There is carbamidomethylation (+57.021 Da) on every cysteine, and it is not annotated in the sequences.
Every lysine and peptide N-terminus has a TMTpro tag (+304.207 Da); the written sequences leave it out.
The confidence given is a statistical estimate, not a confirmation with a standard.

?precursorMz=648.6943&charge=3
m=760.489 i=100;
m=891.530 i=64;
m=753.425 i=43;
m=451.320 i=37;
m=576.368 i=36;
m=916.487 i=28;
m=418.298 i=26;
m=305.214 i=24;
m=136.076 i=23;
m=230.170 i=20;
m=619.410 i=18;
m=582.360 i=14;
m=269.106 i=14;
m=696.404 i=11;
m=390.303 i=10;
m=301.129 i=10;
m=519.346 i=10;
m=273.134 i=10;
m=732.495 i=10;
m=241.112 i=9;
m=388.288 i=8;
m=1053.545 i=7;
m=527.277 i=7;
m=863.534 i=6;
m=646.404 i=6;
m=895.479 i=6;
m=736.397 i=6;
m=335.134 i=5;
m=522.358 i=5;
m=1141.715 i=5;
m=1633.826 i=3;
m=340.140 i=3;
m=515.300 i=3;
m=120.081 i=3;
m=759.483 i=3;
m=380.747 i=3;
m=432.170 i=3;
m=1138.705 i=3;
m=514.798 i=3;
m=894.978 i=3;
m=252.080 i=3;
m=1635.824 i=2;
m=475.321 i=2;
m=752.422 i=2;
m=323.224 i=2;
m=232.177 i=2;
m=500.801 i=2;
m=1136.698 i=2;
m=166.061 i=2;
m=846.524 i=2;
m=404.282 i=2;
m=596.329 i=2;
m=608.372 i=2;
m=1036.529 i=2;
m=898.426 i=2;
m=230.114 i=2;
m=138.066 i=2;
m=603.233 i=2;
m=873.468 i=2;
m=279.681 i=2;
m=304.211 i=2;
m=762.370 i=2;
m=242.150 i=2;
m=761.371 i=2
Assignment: LTGAIMHYGNMK
Reliability: 0.99
Could also be: none
Mods: only the fixed ones | Elemental formula: C74[13C]14H144N18[15N]4O22S2 | Calculated monoisotopic mass: 1943.0618 Da | Precursor mass error: -0.4 ppm | Explained intensity: 80% | Cleavages seen: 10 of 11 | Protein match: Myosin-6 (Myh6, Q02566) | Location: 353-364 | Observed mass: 1943.061 Da | Stretches of unproven order: A4-I5
Annotation: 136.076 Imm-Y | 230.114 TGA internal | 241.112 MH-CO internal | 242.150 GAI internal | 269.106 MH internal | 273.134 HY-CO internal | 301.129 HY internal | 305.214 whole tag | 335.134 YGN internal | 390.303 a_1 | 418.298 b_1 | 432.170 MHY internal | 451.320 y_1 | 514.798 b_7++ | 515.300 b_7++ isotope | 519.346 b_2 | 527.277 y_6++ | 576.368 b_3 | 582.360 y_2 | 596.329 b_8++ | 696.404 y_3 | 732.495 a_5 | 736.397 y_4-NH3 | 753.425 y_4 | 760.489 b_5 | 863.534 a_6 | 891.530 b_6 | 916.487 y_5 | 1036.529 y_6-NH3 | 1053.545 y_6

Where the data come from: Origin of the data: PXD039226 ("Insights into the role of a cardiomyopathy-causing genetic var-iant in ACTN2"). Biological source: Mus musculus. The sample: strain: C57BL/6J; material: embryonic heart ventricle; time: embryonic day 15.5; multiplexed genotypes: wild type and homozygous Actn2 p.Met228Thr (6 each). Enzymatic digestion was performed using trypsin. For these measurements the instrument was Q Exactive HF.